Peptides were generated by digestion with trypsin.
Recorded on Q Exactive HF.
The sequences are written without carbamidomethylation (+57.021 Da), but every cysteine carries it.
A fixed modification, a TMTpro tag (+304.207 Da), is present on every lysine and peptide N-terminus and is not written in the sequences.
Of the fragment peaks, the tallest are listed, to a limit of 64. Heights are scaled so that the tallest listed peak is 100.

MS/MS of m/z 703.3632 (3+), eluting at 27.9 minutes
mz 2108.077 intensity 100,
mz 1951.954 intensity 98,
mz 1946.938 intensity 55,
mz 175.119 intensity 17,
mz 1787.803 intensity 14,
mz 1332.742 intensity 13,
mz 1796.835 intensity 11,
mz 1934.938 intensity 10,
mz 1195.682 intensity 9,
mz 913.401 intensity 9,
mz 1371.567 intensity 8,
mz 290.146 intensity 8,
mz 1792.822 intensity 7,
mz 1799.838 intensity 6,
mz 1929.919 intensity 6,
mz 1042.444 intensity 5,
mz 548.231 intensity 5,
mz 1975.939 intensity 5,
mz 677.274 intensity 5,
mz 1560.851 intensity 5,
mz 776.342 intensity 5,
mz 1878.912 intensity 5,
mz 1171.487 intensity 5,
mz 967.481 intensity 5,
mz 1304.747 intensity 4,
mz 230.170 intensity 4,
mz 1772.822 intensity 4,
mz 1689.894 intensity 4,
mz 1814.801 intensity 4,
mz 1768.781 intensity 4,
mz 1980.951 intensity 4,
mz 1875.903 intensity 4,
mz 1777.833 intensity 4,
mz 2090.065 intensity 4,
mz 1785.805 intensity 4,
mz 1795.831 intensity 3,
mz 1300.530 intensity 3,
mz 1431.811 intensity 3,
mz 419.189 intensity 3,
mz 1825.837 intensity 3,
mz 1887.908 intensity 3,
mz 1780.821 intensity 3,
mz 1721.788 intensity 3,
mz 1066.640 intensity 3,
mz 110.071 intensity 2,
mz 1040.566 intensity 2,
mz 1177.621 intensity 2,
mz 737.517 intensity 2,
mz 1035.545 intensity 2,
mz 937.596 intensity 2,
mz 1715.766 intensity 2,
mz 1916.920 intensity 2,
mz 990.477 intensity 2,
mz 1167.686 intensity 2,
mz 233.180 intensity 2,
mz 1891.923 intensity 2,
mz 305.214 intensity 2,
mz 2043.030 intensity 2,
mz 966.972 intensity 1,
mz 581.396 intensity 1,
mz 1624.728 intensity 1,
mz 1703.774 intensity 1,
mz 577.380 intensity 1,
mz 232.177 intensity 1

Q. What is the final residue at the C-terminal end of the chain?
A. Arginine (R).

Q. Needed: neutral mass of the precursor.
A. Multiplying (m/z − 1.00728) by 3 gives a neutral mass of 2107.068 Da.

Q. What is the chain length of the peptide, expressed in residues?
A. Residue count: 12.

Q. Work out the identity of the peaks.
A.
110.071	imm. H
175.119	y1
290.146	y2
305.214	tag ion
419.189	y3
548.231	y4
677.274	y5
737.517	b1
776.342	y6
913.401	y7
937.596	b3
967.481	b11^2+
1042.444	y8
1066.640	b4
1167.686	a5
1171.487	y9
1195.682	b5
1300.530	y10
1304.747	a6
1332.742	b6
1371.567	y11
1431.811	b7
1560.851	b8
1689.894	b9
2108.077	precursor

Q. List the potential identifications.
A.
1. KAEEEHVEEEDR (confidence 99%)

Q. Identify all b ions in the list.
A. b1, b3, b4, b5, b6, b7, b8, b9 and b11.

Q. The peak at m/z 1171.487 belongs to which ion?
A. The peak at m/z 1171.487 comes from y9, that is, the last 9 residues (EEHVEEEDR), charge 1+.